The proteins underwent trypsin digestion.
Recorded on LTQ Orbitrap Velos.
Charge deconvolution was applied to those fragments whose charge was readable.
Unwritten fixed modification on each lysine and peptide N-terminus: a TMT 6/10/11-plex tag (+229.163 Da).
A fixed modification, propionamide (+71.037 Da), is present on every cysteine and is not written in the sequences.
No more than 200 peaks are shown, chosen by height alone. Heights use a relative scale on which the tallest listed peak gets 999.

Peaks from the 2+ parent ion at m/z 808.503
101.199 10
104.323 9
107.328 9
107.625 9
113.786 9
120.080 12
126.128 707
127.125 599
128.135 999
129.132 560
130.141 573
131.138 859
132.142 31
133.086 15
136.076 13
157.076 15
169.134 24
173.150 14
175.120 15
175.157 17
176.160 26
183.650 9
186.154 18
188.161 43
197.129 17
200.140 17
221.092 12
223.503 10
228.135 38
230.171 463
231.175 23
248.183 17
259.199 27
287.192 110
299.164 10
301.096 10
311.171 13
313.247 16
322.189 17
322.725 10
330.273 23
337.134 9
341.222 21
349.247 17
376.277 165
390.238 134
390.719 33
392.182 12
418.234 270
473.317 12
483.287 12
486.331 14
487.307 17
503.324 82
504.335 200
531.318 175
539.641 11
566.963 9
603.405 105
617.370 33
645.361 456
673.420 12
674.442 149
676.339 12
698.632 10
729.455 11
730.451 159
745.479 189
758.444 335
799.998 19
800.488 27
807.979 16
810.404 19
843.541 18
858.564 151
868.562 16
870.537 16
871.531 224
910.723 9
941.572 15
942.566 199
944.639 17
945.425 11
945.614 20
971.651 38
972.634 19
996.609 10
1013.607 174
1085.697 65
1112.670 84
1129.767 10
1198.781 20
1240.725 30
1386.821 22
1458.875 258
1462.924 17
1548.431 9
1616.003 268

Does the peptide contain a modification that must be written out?
Modifications to report: none.

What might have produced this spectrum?
GMINIIAAVQK
P(correct): 99%

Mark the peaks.
376.28	y1
504.34	y2
603.41	y3
674.44	y4
745.48	y5
858.56	y6
971.65	y7
486.33	y7++
1085.70	y8
1198.78	y9
287.19	b1
418.23	b2
531.32	b3
645.36	b4
758.44	b5
871.53	b6
942.57	b7
1013.61	b8
1112.67	b9
1240.73	b10
487.31	y2-NH3
259.20	a1
390.24	a2
503.32	a3
617.37	a4
730.45	a5
843.54	a6
800.00	precursor-NH3++
1616.00	precursor
200.14	int. IN-CO
228.14	int. IN
341.22	int. INI
230.17	whole tag
126.13	reporter
127.13	reporter
128.14	reporter
129.13	reporter
130.14	reporter
131.14	reporter
132.14	reporter isotope
231.18	whole tag isotope